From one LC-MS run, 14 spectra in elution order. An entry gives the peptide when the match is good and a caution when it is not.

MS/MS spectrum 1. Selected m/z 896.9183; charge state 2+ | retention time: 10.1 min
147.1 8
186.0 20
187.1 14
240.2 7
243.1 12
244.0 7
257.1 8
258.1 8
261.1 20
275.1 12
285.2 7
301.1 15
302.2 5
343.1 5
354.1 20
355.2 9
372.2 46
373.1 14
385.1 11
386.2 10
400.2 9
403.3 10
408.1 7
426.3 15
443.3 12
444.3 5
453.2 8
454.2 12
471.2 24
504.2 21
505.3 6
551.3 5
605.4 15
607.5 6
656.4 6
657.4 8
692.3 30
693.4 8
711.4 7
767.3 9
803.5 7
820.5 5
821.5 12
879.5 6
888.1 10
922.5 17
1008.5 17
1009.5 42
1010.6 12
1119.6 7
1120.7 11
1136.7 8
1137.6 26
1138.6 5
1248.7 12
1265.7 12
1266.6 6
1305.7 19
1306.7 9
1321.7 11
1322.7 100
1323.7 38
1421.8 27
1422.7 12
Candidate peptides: {"ADGQVGQQSTQ(deam)STTQQK": "strong, 95%"}
Interpreted peaks:
y1: 147.1
y2-H2O: 257.1
y2-NH3: 258.1
y2: 275.1
b4-H2O: 354.1
b4: 372.2
b4 13C: 373.1
y3: 403.3
a5: 443.3
b5-H2O: 453.2
b5-NH3: 454.2
b5: 471.2
y4: 504.2
y5: 605.4
b7: 656.4
y6: 692.3
y6 13C: 693.4
y13++: 711.4
b8-NH3: 767.3
y7-H2O: 803.5
y7: 821.5
p-H2O++: 888.1
y8: 922.5
y9: 1009.5
y9 13C: 1010.6
y10-H2O: 1119.6
y10-NH3: 1120.7
y10: 1137.6
y10 13C: 1138.6
y11-NH3: 1248.7
y11: 1265.7
y11 13C: 1266.6
y12-NH3: 1305.7
y12-NH3 13C: 1306.7
y12: 1322.7
y12 13C: 1323.7
y13: 1421.8
y13 13C: 1422.7

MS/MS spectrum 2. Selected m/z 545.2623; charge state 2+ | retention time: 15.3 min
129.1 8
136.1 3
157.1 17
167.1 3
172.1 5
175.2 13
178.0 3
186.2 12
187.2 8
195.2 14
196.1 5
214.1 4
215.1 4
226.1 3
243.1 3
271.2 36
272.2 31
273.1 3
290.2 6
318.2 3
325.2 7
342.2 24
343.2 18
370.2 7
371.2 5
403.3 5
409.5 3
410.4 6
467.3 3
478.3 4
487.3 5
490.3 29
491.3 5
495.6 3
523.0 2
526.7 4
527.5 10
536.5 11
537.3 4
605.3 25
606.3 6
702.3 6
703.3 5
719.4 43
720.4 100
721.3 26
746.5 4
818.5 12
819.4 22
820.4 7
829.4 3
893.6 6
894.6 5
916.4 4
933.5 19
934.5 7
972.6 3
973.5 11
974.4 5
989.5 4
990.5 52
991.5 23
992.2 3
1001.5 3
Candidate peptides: {"VGNVN(deam)DSLDR": "strong, 90%"}
Interpreted peaks:
a2: 129.1
b2: 157.1
y1: 175.2
a3: 243.1
b3: 271.2
y2: 290.2
a4: 342.2
b4: 370.2
y3: 403.3
y4: 490.3
y4 13C: 491.3
p-H2O++: 536.5
y5: 605.3
y5 13C: 606.3
y6-H2O: 702.3
y6: 720.4
y6 13C: 721.3
y7: 819.4
y7 13C: 820.4
y8-NH3: 916.4
y8: 933.5
y8 13C: 934.5
y9-NH3: 973.5
y9-NH3 13C: 974.4
y9: 990.5
y9 13C: 991.5

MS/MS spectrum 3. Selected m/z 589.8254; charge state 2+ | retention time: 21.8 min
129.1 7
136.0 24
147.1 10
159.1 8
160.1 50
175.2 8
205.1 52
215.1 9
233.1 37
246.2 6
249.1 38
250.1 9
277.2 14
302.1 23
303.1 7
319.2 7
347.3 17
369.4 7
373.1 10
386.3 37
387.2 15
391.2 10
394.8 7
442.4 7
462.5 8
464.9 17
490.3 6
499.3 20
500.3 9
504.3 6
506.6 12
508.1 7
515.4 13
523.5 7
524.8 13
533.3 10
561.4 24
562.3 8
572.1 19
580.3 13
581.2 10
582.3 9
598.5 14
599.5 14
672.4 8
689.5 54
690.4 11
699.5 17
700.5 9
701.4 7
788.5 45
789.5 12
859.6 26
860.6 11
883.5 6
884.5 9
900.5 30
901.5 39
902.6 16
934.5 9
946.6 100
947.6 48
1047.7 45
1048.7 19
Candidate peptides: {"MTSAVQTITVK": "very strong, 99%"}
Interpreted peaks:
y1-H2O: 129.1
y1: 147.1
a2: 205.1
b2-H2O: 215.1
b2: 233.1
y2: 246.2
b3-H2O: 302.1
y3: 347.3
b4: 391.2
y7++: 394.8
y4-H2O: 442.4
y9-H2O++: 464.9
b5: 490.3
y5: 561.4
y5 13C: 562.3
y6-NH3: 672.4
y6: 689.5
y6 13C: 690.4
y7: 788.5
y7 13C: 789.5
y8: 859.6
y8 13C: 860.6
y9: 946.6
y9 13C: 947.6
y10: 1047.7
y10 13C: 1048.7

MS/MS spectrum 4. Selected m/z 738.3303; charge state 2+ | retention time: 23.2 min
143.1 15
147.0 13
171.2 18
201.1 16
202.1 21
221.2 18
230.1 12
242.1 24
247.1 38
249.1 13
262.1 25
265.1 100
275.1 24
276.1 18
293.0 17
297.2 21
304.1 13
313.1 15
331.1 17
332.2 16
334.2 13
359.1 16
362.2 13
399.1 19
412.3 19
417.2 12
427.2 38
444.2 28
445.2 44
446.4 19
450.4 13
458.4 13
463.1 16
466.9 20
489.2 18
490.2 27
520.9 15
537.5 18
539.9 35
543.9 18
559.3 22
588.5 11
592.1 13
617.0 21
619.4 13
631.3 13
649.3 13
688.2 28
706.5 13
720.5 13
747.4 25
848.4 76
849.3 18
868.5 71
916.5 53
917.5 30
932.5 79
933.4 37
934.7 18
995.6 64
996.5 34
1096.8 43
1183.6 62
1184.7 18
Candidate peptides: {"EYSTFTQEQ(deam)VDK": "strong, 85%", "EYSTFTQ(deam)EQVDK": "very weak, 10%"}
Interpreted peaks for the first candidate:
y1: 147.0
y2: 262.1
a2: 265.1
b2-H2O: 275.1
b2: 293.0
b3-H2O: 362.2
y4: 490.2
y5: 619.4
y6: 747.4
y7: 848.4
y7 13C: 849.3
y8: 995.6
y8 13C: 996.5
y10: 1183.6
y10 13C: 1184.7

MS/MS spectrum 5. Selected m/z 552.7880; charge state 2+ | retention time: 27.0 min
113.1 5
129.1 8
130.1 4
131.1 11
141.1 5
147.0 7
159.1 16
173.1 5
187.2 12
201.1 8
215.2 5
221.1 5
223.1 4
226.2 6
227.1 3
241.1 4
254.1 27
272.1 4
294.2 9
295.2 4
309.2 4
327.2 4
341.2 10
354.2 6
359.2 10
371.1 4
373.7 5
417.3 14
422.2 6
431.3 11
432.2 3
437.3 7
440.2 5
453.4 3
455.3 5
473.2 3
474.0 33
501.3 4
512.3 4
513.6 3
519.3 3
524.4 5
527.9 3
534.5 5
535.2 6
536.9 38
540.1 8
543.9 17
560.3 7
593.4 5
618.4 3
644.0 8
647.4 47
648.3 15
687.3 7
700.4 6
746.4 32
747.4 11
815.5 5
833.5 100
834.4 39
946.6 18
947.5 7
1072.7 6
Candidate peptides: {"GTISVSEHFK": "very strong, 99%"}
Interpreted peaks:
y1-H2O: 129.1
a2: 131.1
b2-H2O: 141.1
y1: 147.0
b2: 159.1
b3-H2O: 254.1
b3: 272.1
y2: 294.2
b4-H2O: 341.2
b4: 359.2
y6++: 373.7
y7++: 417.3
y3: 431.3
y3 13C: 432.2
y8++: 474.0
y9++: 524.4
p-H2O++: 543.9
y4: 560.3
y5: 647.4
y5 13C: 648.3
y6: 746.4
y6 13C: 747.4
y7-H2O: 815.5
y7: 833.5
y7 13C: 834.4
y8: 946.6
y8 13C: 947.5

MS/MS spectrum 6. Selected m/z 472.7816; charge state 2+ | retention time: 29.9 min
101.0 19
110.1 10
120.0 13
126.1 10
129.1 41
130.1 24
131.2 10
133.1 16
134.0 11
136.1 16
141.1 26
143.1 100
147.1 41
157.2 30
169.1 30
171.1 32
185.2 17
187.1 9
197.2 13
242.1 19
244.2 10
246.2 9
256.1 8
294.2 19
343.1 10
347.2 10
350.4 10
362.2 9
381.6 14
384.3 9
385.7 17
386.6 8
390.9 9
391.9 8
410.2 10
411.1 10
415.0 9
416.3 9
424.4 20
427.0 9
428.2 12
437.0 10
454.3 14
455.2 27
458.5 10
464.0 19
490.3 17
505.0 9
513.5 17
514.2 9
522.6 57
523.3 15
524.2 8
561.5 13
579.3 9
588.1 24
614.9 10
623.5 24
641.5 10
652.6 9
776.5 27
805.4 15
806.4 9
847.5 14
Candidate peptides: {"PASKAPVFK": "very strong, 99%"}
Interpreted peaks:
F immonium: 120.0
y1-H2O: 129.1
a2: 141.1
y1: 147.1
b2: 169.1
b3: 256.1
y2: 294.2
y8++: 424.4
b5: 455.2
p-H2O++: 464.0
y4: 490.3
y5: 561.5
y7: 776.5
y8: 847.5

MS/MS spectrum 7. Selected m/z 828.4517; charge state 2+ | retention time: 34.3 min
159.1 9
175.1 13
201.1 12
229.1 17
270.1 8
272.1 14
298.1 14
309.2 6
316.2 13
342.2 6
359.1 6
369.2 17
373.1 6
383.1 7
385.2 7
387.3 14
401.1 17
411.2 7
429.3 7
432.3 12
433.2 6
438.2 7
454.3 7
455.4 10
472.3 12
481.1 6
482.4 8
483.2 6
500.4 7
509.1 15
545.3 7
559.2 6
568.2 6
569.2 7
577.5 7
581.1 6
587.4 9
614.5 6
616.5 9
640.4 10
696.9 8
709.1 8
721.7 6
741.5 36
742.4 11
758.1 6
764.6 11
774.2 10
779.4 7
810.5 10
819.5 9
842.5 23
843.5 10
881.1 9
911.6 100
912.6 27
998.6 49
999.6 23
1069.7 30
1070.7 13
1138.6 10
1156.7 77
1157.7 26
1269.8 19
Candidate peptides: {"VESALSASS(-h2o)TPVIGTVR": "moderate, 80%", "VESALSAS(-h2o)STPVIGTVR": "very weak, 5%"}
Interpreted peaks for the first candidate:
y1: 175.1
a2: 201.1
b2: 229.1
b3-H2O: 298.1
b3: 316.2
a4: 359.1
b4-H2O: 369.2
b4: 387.3
y4: 432.3
a5: 472.3
b5-H2O: 482.4
b5: 500.4
y5: 545.3
b6-H2O: 569.2
b6: 587.4
b7-H2O: 640.4
y7: 741.5
y7 13C: 742.4
p-H2O++: 819.5
y8: 842.5
y8 13C: 843.5
y9: 911.6
y9 13C: 912.6
y10: 998.6
y10 13C: 999.6
y11: 1069.7
y11 13C: 1070.7
y12-H2O: 1138.6
y12: 1156.7
y12 13C: 1157.7
y13: 1269.8

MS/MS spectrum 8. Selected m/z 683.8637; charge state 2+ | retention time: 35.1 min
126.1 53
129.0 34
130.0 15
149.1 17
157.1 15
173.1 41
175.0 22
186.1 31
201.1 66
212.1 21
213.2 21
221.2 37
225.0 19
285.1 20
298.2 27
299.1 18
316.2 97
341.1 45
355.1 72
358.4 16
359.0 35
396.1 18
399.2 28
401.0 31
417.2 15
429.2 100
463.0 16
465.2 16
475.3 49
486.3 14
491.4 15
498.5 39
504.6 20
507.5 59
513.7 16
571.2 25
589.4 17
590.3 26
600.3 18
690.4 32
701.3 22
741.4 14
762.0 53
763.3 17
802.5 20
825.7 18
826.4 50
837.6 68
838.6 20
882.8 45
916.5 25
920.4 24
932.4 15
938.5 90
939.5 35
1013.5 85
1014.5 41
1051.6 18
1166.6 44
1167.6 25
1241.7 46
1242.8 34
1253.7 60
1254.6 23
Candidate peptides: {"ISDITFTNGSAKL": "very strong, 99%"}
Interpreted peaks:
a2: 173.1
b2: 201.1
b3-H2O: 298.2
b3: 316.2
b4: 429.2
y5: 475.3
y6-H2O: 571.2
y6: 589.4
y7: 690.4
y8: 837.6
y8 13C: 838.6
y9-H2O: 920.4
b9-NH3: 932.4
y9: 938.5
y9 13C: 939.5
y10: 1051.6
y11: 1166.6
y11 13C: 1167.6
y12: 1253.7
y12 13C: 1254.6

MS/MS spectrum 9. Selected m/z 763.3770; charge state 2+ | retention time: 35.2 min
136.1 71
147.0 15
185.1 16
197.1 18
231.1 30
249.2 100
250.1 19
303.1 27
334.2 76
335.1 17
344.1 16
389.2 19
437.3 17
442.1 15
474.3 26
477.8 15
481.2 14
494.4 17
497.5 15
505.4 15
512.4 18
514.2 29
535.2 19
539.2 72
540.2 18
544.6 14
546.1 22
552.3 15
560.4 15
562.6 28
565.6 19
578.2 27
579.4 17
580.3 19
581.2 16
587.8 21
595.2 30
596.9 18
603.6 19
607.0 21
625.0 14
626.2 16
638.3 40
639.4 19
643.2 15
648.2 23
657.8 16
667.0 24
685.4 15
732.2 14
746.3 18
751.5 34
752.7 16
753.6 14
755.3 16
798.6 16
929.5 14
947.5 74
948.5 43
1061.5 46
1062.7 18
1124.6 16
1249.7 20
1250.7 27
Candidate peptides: {"YIGMNPVLVHGGGPD": "very strong, 99%"}
Interpreted peaks:
y2: 231.1
a2: 249.2
b3: 334.2
a4: 437.3
y10++: 474.3
y6: 539.2
y6 13C: 540.2
y12++: 596.9
y7: 638.3
y7 13C: 639.4
y8: 751.5
y8 13C: 752.7
y10-H2O: 929.5
y10: 947.5
y10 13C: 948.5
y11: 1061.5
y11 13C: 1062.7
b10: 1124.6
y13: 1249.7

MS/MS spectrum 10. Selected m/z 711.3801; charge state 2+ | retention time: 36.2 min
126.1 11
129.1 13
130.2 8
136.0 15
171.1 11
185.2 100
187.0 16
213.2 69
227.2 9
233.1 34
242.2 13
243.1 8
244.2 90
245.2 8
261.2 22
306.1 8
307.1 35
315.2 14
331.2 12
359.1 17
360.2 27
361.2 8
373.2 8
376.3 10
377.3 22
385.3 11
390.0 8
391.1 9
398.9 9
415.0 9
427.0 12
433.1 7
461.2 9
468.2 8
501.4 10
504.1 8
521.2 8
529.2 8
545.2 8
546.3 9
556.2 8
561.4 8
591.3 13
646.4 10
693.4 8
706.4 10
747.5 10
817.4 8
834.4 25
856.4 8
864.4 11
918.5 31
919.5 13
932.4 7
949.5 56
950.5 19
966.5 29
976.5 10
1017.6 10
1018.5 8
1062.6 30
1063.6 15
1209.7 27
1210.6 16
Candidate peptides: {"IVFLDSTSTVN(deam)PK": "very strong, 98%"}
Interpreted peaks:
y1-H2O: 129.1
a2: 185.2
b2: 213.2
y2-NH3: 227.2
y2: 244.2
y3: 359.1
b3: 360.2
b3 13C: 361.2
y6: 646.4
y7: 747.5
y8-NH3: 817.4
y8: 834.4
y9-NH3: 932.4
y9: 949.5
y9 13C: 950.5
y10: 1062.6
b10: 1063.6
y11: 1209.7
y11 13C: 1210.6

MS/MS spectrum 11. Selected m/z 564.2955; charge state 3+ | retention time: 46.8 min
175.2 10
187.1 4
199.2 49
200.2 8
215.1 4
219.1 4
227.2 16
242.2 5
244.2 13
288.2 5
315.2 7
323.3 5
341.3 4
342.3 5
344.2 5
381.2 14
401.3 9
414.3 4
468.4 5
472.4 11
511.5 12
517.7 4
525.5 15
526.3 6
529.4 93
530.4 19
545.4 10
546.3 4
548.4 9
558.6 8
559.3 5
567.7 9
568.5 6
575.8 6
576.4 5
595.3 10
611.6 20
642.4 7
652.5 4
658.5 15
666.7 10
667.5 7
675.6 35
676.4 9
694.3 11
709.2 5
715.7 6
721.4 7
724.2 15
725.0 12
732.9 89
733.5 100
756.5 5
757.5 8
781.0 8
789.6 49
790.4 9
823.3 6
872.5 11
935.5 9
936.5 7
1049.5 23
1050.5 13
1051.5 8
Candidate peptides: {"LLDQAEAGDNIGALLR plus a sodium ion in place of a proton (+21.982 Da), site not determined": "strong, 90%"}
Interpreted peaks:
y1: 175.2
a2: 199.2
b2: 227.2
y2: 288.2
b3: 342.3
y3: 401.3
b9++: 468.4
y4: 472.4
b10++: 525.5
y5: 529.4
y5 13C: 530.4
y11++: 575.8
y12++: 611.6
y6: 642.4
y13++: 675.6
y14++: 732.9
y7: 756.5
y15++: 789.6
b9: 935.5
b9 13C: 936.5
b10: 1049.5
b10 13C: 1050.5

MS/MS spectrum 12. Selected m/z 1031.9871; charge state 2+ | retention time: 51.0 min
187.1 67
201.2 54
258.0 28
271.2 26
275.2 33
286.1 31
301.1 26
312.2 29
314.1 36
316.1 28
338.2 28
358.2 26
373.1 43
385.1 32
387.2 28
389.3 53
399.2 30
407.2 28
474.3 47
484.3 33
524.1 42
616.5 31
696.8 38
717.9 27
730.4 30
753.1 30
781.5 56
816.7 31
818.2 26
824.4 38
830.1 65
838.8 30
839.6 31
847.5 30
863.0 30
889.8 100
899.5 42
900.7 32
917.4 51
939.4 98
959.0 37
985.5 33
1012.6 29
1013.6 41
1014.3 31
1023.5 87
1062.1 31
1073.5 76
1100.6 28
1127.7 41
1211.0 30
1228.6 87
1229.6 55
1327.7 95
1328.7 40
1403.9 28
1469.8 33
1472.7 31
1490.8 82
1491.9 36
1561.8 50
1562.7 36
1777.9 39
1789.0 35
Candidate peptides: {"GEVTDAYVTDLFNNLNQK with a sodium ion in place of a proton (+21.982 Da) (unlocalised)": "strong, 90%"}
Interpreted peaks:
b2: 187.1
a3 or y2-NH3: 258.0
y2: 275.2
b3: 286.1
b4: 387.2
y3: 389.3
a5: 474.3
b5-H2O or y4-H2O: 484.3
y5: 616.5
y6: 730.4
y13++: 781.5
y15++: 889.8
b10: 1073.5
y9: 1127.7
y10: 1228.6
y10 13C: 1229.6
y11: 1327.7
y11 13C: 1328.7
y12: 1490.8
y12 13C: 1491.9
y13: 1561.8
y13 13C: 1562.7
y15: 1777.9
b16: 1789.0

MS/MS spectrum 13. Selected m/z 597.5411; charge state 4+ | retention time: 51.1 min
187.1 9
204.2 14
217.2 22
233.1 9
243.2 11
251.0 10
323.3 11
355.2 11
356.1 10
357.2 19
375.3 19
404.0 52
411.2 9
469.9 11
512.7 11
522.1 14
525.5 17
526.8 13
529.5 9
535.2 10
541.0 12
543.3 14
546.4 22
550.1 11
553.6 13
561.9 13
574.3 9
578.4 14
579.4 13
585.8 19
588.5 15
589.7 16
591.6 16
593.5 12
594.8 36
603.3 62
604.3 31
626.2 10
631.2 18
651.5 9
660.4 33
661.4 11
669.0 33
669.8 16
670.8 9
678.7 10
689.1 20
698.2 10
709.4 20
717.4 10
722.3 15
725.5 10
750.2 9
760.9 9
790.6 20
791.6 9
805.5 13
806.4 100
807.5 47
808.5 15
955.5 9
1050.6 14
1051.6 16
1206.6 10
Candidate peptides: {"SKAKNPDDVSYMPFPYNIDGK as its M+1 isotope": "very strong, 99%"}
Interpreted peaks:
y2-NH3: 187.1
y2: 204.2
y6++: 355.2
y7++: 404.0
b5: 529.5
y5: 546.4
y10++: 591.6
b11++: 603.3
b12++: 669.0
y6: 709.4
b13++: 717.4
y7: 806.4
y7 13C: 807.5
b9: 955.5
y9 or y18++: 1050.6

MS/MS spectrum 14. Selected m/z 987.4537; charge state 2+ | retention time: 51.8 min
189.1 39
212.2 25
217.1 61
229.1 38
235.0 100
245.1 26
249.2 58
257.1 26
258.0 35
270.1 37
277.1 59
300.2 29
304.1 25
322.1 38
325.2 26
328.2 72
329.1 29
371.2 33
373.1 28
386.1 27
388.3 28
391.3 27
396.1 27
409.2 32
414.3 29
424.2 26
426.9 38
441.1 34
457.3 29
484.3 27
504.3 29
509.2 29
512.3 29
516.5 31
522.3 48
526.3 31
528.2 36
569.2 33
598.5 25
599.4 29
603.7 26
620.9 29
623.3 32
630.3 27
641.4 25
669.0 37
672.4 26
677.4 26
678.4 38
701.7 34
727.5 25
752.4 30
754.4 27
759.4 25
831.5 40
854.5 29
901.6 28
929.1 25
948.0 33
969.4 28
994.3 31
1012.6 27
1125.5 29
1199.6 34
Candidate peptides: {"LYETDMTSAINNVLSSTD": "very strong, 99%"}
Interpreted peaks:
y2: 235.0
a2: 249.2
b2: 277.1
y3-H2O: 304.1
y3: 322.1
b3-H2O: 388.3
y4: 409.2
y5-H2O: 504.3
y5: 522.3
b7: 854.5
b9: 1012.6
b10: 1125.5

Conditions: The sample: organism: Ruminiclostridium cellulolyticum + Desulfovibrio vulgaris + Methanospirillum hungatei + Methanosaeta concilii; strain: H10 + Hildenborough + JF-1 + GP6; material: cells (quad-culture cell pellet); medium: modified VM medium with 10 g/L cellulose. The proteins had been digested by trypsin. The measurements used LTQ Orbitrap Elite as the mass spectrometer and HCD for fragmentation. Expect fragment mass errors of up to 0.5 m/z.